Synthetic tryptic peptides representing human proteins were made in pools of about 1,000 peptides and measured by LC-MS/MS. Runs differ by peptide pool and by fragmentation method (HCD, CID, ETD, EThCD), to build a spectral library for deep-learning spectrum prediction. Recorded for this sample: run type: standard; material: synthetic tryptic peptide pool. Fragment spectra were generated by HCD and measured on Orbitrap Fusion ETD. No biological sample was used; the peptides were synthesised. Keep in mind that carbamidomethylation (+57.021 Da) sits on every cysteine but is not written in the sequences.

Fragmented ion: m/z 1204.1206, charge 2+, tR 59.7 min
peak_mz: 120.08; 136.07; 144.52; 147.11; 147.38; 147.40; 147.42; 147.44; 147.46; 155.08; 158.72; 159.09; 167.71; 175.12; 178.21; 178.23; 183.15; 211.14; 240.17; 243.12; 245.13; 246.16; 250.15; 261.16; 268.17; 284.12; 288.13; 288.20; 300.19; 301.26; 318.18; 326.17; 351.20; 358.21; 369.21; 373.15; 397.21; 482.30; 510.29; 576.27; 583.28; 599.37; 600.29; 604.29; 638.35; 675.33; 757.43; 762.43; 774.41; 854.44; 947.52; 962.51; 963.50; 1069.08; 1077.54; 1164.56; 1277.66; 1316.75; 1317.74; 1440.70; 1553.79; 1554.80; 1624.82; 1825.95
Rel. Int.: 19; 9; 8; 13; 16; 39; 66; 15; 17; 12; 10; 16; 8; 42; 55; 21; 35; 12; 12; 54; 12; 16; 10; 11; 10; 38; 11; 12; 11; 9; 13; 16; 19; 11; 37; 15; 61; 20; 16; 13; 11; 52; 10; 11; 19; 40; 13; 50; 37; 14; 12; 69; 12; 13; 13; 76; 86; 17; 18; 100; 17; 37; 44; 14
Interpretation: WEGPISLALYLSDAEAQQFLR - 0.99
Modified residues: none
Chemical formula: C111H167N27O33
Mass error: +1.9 ppm
Intensity explained: 46%
Bond coverage: 12 of 20
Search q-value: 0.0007
Precursor neutral mass: 2406.227 Da
Cleavage: one end was not made by the enzyme
Order not fixed by the main ion series: W1-G3, P4-I5, S6-L7, A14-E15, A16-F19
Identified fragments: 1440.70 [y12], 1277.66 [y11], 1164.56 [y10], 962.51 [y8], 397.21 [internal EGPI], 762.43 [y6], 1624.82 [y14], 175.12 [y1], 284.12 [internal EGP], 482.30 [internal PISLA], 120.08 [F immonium], 1553.79 [y13], 159.09 [W immonium], 373.15 [b3], 854.44 [b8], 1077.54 [y9], 963.50 [y8 13C], 288.20 [y2], 583.28 [b5], 288.13 [a2], 268.17 [internal GPI], 136.07 [Y immonium]